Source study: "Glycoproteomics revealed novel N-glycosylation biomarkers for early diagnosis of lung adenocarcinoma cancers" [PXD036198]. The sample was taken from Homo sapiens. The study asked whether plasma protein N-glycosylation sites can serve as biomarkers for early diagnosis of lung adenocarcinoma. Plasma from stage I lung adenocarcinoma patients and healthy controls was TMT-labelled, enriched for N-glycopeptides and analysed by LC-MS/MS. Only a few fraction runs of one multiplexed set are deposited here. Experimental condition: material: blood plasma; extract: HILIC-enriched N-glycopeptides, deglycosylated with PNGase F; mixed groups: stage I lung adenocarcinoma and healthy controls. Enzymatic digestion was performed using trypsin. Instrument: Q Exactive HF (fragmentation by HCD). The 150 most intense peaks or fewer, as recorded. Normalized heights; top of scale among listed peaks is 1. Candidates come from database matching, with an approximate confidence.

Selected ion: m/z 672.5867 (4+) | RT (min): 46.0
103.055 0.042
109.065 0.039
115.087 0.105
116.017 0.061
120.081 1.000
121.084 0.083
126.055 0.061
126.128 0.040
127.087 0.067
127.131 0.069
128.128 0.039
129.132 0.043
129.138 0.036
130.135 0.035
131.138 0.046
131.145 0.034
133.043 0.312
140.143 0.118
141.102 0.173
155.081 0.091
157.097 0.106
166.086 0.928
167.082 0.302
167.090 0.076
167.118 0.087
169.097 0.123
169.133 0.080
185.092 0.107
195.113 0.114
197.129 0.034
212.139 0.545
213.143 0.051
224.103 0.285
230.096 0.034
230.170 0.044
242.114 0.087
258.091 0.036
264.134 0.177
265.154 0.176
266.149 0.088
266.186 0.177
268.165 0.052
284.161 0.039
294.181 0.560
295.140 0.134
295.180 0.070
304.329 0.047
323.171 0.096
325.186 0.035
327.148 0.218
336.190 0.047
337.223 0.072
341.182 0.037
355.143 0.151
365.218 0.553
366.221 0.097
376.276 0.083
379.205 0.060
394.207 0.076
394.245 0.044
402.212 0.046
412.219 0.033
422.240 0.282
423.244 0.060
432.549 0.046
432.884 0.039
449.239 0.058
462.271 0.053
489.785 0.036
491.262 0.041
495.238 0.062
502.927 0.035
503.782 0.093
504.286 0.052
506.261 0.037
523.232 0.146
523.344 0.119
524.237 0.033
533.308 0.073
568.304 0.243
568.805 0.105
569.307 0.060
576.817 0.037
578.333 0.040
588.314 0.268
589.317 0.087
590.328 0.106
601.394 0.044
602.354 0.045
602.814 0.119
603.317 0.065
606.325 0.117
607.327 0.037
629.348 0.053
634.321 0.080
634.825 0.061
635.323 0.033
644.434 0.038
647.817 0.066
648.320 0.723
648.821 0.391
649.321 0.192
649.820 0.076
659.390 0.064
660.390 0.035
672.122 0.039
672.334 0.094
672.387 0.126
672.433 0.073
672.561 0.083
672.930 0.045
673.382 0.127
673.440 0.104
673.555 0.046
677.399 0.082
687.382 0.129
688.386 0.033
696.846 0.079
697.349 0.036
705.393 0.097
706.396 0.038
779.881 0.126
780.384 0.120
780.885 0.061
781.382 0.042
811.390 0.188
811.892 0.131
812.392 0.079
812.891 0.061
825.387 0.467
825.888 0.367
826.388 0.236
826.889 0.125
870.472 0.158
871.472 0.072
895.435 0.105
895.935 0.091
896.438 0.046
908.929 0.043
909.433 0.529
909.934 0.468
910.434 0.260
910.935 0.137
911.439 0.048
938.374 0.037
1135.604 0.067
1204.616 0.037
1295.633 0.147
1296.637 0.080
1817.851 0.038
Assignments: {"120.081": "immonium F", "121.084": "immonium F M+1", "126.128": "reporter ion", "127.131": "reporter ion", "128.128": "reporter ion", "129.132": "reporter ion", "129.138": "reporter ion", "130.135": "reporter ion", "131.138": "reporter ion", "131.145": "reporter ion", "133.043": "immonium C(cam)", "166.086": "y1", "167.090": "y1 M+1", "224.103": "int GPS-18", "230.170": "tag ion", "242.114": "int GPS", "265.154": "y2", "266.149": "int PAP", "268.165": "int PVA", "284.161": "int PSV", "294.181": "int PPV", "325.186": "int PVAG", "341.182": "int GPSV", "355.143": "int C[Carbamidomethyl]PP", "365.218": "int APPV", "366.221": "int APPV M+1", "422.240": "int PPVAG", "423.244": "int PPVAG M+1", "449.239": "y4", "462.271": "int PAPPV", "503.782": "b4^2", "504.286": "b4^2 M+1", "506.261": "y5", "523.232": "int PPC[Carbamidomethyl]PA", "524.237": "int PPC[Carbamidomethyl]PA M+1", "533.308": "int PAPPVA", "568.304": "b5^2", "568.805": "b5^2 M+1", "569.307": "b5^2 M+2", "648.320": "b6^2", "648.821": "b6^2 M+1", "649.321": "b6^2 M+2", "649.820": "b6^2 M+3", "696.846": "b7^2", "697.349": "b7^2 M+1", "825.387": "b9^2", "825.888": "b9^2 M+1", "826.388": "b9^2 M+2", "826.889": "b9^2 M+3", "870.472": "y9", "871.472": "y9 M+1", "909.433": "b11^2", "909.934": "b11^2 M+1", "910.434": "b11^2 M+2", "910.935": "b11^2 M+3", "1135.604": "b5", "1295.633": "b6", "1296.637": "b6 M+1", "1817.851": "b11"}
Interpretation: [TMT6plex]-K[TMT6plex]C[Carbamidomethyl]C[Carbamidomethyl]VEC[Carbamidomethyl]PPC[Carbamidomethyl]PAPPVAGPSVF (0.99)
Theoretical neutral mass: 2686.3145 Da | Precursor mass error: +1.2 ppm | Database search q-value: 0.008 | Protein match: Immunoglobulin heavy constant gamma 2 (IGHG2, P01859) | Position in protein: 101-120 | Neutral mass: 2686.318 Da | Peptide ends: one end was not made by the enzyme